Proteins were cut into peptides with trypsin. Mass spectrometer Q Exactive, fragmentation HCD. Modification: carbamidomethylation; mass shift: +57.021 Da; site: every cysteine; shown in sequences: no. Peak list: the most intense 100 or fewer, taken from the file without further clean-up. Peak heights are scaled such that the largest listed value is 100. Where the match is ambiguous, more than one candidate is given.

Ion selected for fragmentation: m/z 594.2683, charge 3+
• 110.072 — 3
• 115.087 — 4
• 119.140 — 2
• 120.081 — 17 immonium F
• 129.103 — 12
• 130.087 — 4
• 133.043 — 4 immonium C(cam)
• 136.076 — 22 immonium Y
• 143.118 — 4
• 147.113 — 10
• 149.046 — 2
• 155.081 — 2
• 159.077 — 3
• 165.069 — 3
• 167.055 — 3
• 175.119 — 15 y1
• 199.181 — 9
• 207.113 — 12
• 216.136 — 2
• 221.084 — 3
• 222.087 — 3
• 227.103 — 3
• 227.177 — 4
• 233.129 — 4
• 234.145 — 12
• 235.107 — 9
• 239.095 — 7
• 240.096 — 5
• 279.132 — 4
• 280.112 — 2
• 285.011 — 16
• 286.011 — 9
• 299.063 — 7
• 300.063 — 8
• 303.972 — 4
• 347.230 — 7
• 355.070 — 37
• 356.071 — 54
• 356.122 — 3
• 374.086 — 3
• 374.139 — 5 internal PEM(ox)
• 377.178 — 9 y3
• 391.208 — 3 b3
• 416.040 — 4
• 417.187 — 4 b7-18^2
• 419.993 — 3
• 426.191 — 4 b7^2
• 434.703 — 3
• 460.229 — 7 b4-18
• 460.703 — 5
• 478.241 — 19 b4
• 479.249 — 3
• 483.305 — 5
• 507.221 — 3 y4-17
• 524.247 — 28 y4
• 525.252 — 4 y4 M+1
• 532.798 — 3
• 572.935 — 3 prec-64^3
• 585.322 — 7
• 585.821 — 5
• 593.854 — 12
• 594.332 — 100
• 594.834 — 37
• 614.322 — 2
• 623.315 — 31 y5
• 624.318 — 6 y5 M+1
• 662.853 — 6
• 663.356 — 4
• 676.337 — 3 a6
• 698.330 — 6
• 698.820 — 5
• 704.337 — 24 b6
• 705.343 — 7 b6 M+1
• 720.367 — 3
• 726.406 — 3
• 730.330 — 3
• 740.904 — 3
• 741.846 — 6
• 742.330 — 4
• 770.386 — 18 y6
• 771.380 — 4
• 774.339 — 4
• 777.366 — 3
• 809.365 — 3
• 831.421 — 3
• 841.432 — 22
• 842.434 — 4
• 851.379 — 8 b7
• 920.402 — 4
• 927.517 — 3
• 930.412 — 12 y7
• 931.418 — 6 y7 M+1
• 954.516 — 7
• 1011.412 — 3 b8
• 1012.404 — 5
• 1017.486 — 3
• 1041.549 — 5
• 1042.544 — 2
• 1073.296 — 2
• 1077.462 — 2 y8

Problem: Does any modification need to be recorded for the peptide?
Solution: Yes. Reportable: oxidation on M7.

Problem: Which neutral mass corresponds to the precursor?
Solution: (m/z − 1.00728) × 3 = 1779.783 Da.

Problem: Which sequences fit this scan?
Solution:
1. RYASPEM(ox)CFVFSDR, probability 99%

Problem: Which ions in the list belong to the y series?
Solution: y1, y3, y4, y5, y6, y7 and y8.

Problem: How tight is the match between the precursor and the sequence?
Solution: Error in ppm: +6.8 (calculated m/z 594.2642).

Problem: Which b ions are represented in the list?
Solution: b3, b4, b6, b7 and b8.